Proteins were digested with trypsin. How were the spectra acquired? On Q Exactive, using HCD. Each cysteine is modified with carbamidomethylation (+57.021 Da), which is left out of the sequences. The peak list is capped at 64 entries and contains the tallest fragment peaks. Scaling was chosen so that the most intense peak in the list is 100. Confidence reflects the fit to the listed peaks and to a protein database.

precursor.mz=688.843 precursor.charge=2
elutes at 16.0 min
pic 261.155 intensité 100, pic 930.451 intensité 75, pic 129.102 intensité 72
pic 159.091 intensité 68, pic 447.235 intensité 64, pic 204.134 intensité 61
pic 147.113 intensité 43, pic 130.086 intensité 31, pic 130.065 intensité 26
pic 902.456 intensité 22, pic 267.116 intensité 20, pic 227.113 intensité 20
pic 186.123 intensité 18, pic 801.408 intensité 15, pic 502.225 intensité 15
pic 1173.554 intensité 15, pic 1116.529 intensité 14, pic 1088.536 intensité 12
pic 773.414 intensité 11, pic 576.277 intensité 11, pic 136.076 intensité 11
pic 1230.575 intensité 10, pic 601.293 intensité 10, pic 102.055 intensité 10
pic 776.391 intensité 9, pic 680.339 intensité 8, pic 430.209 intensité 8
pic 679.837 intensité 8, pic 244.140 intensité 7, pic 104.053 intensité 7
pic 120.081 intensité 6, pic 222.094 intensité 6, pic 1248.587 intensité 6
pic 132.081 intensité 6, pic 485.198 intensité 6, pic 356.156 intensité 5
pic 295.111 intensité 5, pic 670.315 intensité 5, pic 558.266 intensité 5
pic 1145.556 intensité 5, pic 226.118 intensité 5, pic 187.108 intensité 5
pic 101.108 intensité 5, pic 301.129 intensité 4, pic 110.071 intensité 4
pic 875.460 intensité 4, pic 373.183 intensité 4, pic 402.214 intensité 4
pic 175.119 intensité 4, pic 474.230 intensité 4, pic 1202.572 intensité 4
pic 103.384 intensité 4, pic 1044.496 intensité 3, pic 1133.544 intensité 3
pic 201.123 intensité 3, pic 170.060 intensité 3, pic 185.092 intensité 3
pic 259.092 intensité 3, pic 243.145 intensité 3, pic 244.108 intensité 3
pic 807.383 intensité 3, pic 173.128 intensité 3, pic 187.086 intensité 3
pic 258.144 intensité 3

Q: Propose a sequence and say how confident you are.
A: SREEVSLEWGGK
Match probability: 99%
Lower-ranked matches: nothing close

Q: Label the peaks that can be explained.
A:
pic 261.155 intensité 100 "y3+", pic 930.451 intensité 75 "b8+", pic 129.102 intensité 72 "y1-H2O+"
pic 159.091 intensité 68 "W immonium", pic 447.235 intensité 64 "y4+", pic 204.134 intensité 61 "y2+"
pic 147.113 intensité 43 "y1+", pic 130.086 intensité 31 "y1-NH3+", pic 130.065 intensité 26 "none"
pic 902.456 intensité 22 "a8+", pic 267.116 intensité 20 "none", pic 227.113 intensité 20 "b2-NH3+"
pic 186.123 intensité 18 "y2-H2O+", pic 801.408 intensité 15 "b7+", pic 502.225 intensité 15 "b4+"
pic 1173.554 intensité 15 "b10+", pic 1116.529 intensité 14 "b9+", pic 1088.536 intensité 12 "a9+"
pic 773.414 intensité 11 "a7+", pic 576.277 intensité 11 "y5+", pic 136.076 intensité 11 "none"
pic 1230.575 intensité 10 "b11+", pic 601.293 intensité 10 "b5+", pic 102.055 intensité 10 "E immonium"
pic 776.391 intensité 9 "y7+", pic 680.339 intensité 8 "precursor-H2O++ 13C", pic 430.209 intensité 8 "y4-NH3+"
pic 679.837 intensité 8 "precursor-H2O++", pic 244.140 intensité 7 "b2+", pic 104.053 intensité 7 "none"
pic 120.081 intensité 6 "none", pic 222.094 intensité 6 "none", pic 1248.587 intensité 6 "none"
pic 132.081 intensité 6 "none", pic 485.198 intensité 6 "b4-NH3+", pic 356.156 intensité 5 "b3-NH3+"
pic 295.111 intensité 5 "none", pic 670.315 intensité 5 "b6-H2O+", pic 558.266 intensité 5 "y5-H2O+"
pic 1145.556 intensité 5 "a10+", pic 226.118 intensité 5 "none", pic 187.108 intensité 5 "y2-NH3+"
pic 101.108 intensité 5 "K immonium", pic 301.129 intensité 4 "WGG internal", pic 110.071 intensité 4 "none"
pic 875.460 intensité 4 "y8+", pic 373.183 intensité 4 "b3+", pic 402.214 intensité 4 "none"
pic 175.119 intensité 4 "none", pic 474.230 intensité 4 "a4+", pic 1202.572 intensité 4 "a11+"
pic 103.384 intensité 4 "none", pic 1044.496 intensité 3 "none", pic 1133.544 intensité 3 "y10+"
pic 201.123 intensité 3 "SL internal", pic 170.060 intensité 3 "none", pic 185.092 intensité 3 "none"
pic 259.092 intensité 3 "EE internal", pic 243.145 intensité 3 "y3-H2O+", pic 244.108 intensité 3 "WG internal"
pic 807.383 intensité 3 "none", pic 173.128 intensité 3 "SL-CO internal", pic 187.086 intensité 3 "none"
pic 258.144 intensité 3 "none"

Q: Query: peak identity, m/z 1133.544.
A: m/z 1133.544 is due to y10+, that is, the last 10 residues (EEVSLEWGGK), charge 1+.

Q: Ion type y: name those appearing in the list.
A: y1, y2, y3, y4, y5, y7, y8 and y10.

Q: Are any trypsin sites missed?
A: Cleavage was missed after R2, for a total of 1.